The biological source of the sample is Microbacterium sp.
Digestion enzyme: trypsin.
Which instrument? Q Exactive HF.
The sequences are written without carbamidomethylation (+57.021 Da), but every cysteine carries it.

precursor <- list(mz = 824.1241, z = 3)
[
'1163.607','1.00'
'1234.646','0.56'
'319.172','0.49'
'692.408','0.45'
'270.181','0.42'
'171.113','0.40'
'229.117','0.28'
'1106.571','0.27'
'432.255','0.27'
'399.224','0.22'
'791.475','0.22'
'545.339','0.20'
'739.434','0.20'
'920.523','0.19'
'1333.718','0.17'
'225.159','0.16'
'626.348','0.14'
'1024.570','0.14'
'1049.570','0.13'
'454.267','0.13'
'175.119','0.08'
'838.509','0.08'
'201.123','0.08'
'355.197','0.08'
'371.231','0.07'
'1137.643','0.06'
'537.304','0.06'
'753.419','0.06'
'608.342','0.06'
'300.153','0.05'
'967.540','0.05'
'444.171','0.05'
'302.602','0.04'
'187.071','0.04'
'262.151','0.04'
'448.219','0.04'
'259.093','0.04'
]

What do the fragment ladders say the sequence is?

The precursor appears at m/z 824.1241 with charge 3+; its neutral mass is 2469.350 Da.

y series, C-terminal end first, starting from the mass of water plus a proton (19.018):
y1 175.119: +156.101 = R
y2 262.151: +87.032 = S
y3 319.172: +57.021 = G
y4 432.255: +113.083 = L/I
y5 545.339: +113.084 = L/I
y6 692.408: +147.069 = F
y7 791.475: +99.067 = V
y8 920.523: +129.048 = E
y9 1049.570: +129.047 = E
y? 1163.607: +114.037 = perhaps N, or G + G
y? 1234.646: +71.039 = A
y? 1333.718: +99.072 = V
Delta mass, final y ion to intact peptide (MH+): 1136.64 = a gap (residues unknown)

In the b series, reading runs from the N-terminus and begins at a proton (1.007):
b2 171.113: +170.106 = possibly A + V, or G + L/I
b3 270.181: +99.068 = V
b4 399.224: +129.043 = E
b? 753.419: +354.195 = a gap (residues unknown)
b? 1024.570: +271.151 = a gap (residues unknown)
b? 1137.643: +113.073 = L/I

From these steps alone: [170.106 Da]VE[354.195 Da][271.151 Da]LVA[114.037 Da]EEVFLLGSR. Each L may be isoleucine.

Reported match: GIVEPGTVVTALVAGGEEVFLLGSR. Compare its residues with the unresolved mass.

- GI: calculated 170.106, observed 170.106
- PGTV: calculated 354.190, observed 354.195
- VTA: calculated 271.153, observed 271.151
- GG: calculated 114.043, observed 114.037
The whole peptide comes to 2469.348 Da, against 2469.350 measured.

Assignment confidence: confident
Fragment ions:
b2 171.11
y1 175.12
int. GE 187.07
int. TV 201.12
int. VE 229.12
int. EE 259.09
y2 262.15
b3 270.18
y3 319.17
int. PGTV 355.20
a4 371.23
b4 399.22
y4 432.26
int. PGTVV 454.27
y5 545.34
y6 692.41
b8 753.42
y7 791.48
y8 920.52
b11 1024.57
y9 1049.57
y10 1106.57
b12 1137.64
y11 1163.61
y12 1234.65
y13 1333.72